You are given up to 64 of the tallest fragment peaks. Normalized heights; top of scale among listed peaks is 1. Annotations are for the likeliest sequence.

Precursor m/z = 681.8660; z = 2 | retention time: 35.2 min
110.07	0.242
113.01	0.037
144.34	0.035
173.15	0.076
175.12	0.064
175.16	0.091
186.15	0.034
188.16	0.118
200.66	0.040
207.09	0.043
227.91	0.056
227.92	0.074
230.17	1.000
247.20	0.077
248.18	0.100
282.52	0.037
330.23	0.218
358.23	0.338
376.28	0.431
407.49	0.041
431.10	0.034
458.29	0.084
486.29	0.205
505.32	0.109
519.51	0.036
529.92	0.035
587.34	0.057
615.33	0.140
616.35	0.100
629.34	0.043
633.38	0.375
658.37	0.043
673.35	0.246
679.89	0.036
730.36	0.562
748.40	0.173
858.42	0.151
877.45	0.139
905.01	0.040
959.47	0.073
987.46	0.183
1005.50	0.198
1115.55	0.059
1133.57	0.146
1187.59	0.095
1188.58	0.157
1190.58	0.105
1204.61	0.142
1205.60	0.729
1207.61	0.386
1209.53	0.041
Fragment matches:
y1 +K[+229.1629] 376.28
y2 +E 505.32
y3 +Q 633.38
y4 +D 748.40
y5 +E 877.45
b1 +[+229.1629]-Q 358.23
b2 +Q 486.29
b3 +E 615.33
b4 +D 730.36
b5 +Q 858.42
b6 +E 987.46
y3-17 616.35
a1 330.23
a2 458.29
a3 587.34
a6 959.47
precursor-17^2 673.35
intact tag 230.17
Putative peptide: [+229.1629]-QQEDQEK[+229.1629]
Confidence in the match: confident
PTMs: a TMT 6/10/11-plex tag on the N-terminus and a TMT 6/10/11-plex tag on K7
Calculated mass: 1361.7193 Da
Precursor mass error: -1.3 ppm
Explained intensity: 57%
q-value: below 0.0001
Residues whose order the peaks leave open: none

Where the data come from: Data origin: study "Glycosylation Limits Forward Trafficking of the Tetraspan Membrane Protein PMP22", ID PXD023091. Sample organism: Homo sapiens. The sample: strain: HEK293; material: cell lysate; treatment: anti-myc co-immunoprecipitation (PMP22 bait); extract: anti-myc immunoprecipitate; method: TMT 6-plex, MudPIT LC-MS/MS. Digestion was done with trypsin. Peptides were fragmented with HCD.